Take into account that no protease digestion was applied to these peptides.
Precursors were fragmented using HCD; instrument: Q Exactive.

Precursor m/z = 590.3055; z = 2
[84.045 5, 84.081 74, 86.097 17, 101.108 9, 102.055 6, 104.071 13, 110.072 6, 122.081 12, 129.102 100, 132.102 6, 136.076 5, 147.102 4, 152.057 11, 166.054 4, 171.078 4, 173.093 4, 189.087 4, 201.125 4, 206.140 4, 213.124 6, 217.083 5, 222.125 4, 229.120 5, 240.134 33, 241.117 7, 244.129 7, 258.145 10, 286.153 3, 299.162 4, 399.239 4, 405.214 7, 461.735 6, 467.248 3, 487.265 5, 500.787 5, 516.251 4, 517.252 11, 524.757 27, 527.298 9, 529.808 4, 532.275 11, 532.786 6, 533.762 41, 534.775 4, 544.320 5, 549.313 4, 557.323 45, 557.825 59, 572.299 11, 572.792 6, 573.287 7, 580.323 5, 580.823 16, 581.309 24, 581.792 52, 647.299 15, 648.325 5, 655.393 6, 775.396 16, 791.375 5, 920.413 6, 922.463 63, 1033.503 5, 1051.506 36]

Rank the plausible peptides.
KEFKDREDL
Match confidence: 0.99

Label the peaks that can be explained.
immonium E-H2O = 84.045; immonium K-NH3 = 84.081; immonium L/I = 86.097; a1 = 101.108; immonium E = 102.055; y1 = 132.102; y2-H2O = 229.120; b2-H2O = 240.134; b2-NH3 = 241.117; internal KD = 244.129; b2 = 258.145; internal RE = 286.153; b3 = 405.214; y7^2 = 461.735; b7^2 = 467.248; y8-H2O^2 = 517.252; b8^2 = 524.757; y4 = 532.275; precursor-NH3^2 = 581.792; y5 = 647.299; y6 = 775.396; y7 = 922.463; y8-H2O = 1033.503; y8 = 1051.506

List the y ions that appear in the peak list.
y1, y4, y5, y6, y7 and y8.